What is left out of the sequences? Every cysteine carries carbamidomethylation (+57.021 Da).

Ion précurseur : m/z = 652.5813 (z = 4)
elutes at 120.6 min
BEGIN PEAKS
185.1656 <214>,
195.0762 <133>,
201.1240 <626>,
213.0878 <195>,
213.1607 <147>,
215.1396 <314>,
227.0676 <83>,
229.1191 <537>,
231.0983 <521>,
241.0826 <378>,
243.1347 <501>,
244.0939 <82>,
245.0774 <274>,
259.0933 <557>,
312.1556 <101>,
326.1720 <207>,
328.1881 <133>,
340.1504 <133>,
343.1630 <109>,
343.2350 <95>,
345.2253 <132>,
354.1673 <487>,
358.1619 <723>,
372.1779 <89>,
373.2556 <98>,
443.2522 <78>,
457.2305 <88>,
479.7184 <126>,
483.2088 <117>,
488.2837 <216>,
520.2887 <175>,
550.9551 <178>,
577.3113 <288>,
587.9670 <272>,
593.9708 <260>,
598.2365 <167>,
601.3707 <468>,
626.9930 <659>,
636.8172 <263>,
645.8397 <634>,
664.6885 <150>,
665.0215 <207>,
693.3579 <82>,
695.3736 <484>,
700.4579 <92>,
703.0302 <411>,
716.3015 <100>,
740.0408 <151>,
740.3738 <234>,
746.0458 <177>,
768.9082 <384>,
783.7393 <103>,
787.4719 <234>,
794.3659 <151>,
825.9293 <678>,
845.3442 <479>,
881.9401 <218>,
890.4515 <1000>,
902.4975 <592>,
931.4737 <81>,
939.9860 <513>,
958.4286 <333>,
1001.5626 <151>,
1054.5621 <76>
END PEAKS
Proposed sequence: EELEDIVENFVHNGPRPASEGIR
Probability: 0.99
PTMs: none | Precursor mass error: +9.0 ppm | Matched intensity: 73% | Bond coverage: 15 of 22 | Protein match: Class II aldolase/adducin N-terminal domain-containing protein (NEMVEDRAFT_v1g99928, A7S0I1) | Location: 26-48 | Organism: Nematostella vectensis | Measured neutral mass: 2606.296 Da | Stretches of unproven order: R16-E20, G21-R23
Ions assigned:
BEGIN PEAKS
185.1656 <214> int(IV-CO),
195.0762 <133> ?,
201.1240 <626> int(DI-CO),
213.0878 <195> ?,
213.1607 <147> int(IV),
215.1396 <314> int(EL-CO),
227.0676 <83> int(ED-H2O),
229.1191 <537> int(DI),
231.0983 <521> a2,
241.0826 <378> b2-H2O,
243.1347 <501> int(EL),
244.0939 <82> int(EN),
245.0774 <274> int(ED),
259.0933 <557> b2,
312.1556 <101> ?,
326.1720 <207> ?,
328.1881 <133> y9³⁺,
340.1504 <133> int(LED-H2O),
343.1630 <109> int(VEN),
343.2350 <95> ?,
345.2253 <132> y3,
354.1673 <487> b3-H2O,
358.1619 <723> int(LED),
372.1779 <89> b3,
373.2556 <98> ?,
443.2522 <78> y8²⁺,
457.2305 <88> int(EDIV),
479.7184 <126> ?,
483.2088 <117> b4-H2O,
488.2837 <216> ?,
520.2887 <175> y10²⁺,
550.9551 <178> y15³⁺,
577.3113 <288> y11²⁺,
587.9670 <272> ?,
593.9708 <260> y16³⁺,
598.2365 <167> b5-H2O,
601.3707 <468> ?,
626.9930 <659> y17³⁺,
636.8172 <263> ?,
645.8397 <634> y12²⁺,
664.6885 <150> y18³⁺,
665.0215 <207> y18³⁺+i,
693.3579 <82> ?,
695.3736 <484> y13²⁺,
700.4579 <92> ?,
703.0302 <411> y19³⁺,
716.3015 <100> ?,
740.0408 <151> ?,
740.3738 <234> ?,
746.0458 <177> y20³⁺,
768.9082 <384> y14²⁺,
783.7393 <103> y21³⁺,
787.4719 <234> ?,
794.3659 <151> ?,
825.9293 <678> y15²⁺,
845.3442 <479> ?,
881.9401 <218> y16-NH3²⁺,
890.4515 <1000> y16²⁺,
902.4975 <592> ?,
931.4737 <81> y17-NH3²⁺,
939.9860 <513> y17²⁺,
958.4286 <333> ?,
1001.5626 <151> ?,
1054.5621 <76> ?
END PEAKS

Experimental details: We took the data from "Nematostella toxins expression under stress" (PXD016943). The analysed material came from Nematostella vectensis. Recorded for this sample: material: whole polyps (3 females pooled); strain: North Carolina population; treatment: control (20 °C, normal conditions). The proteins underwent trypsin digestion. Setup: Q Exactive, HCD.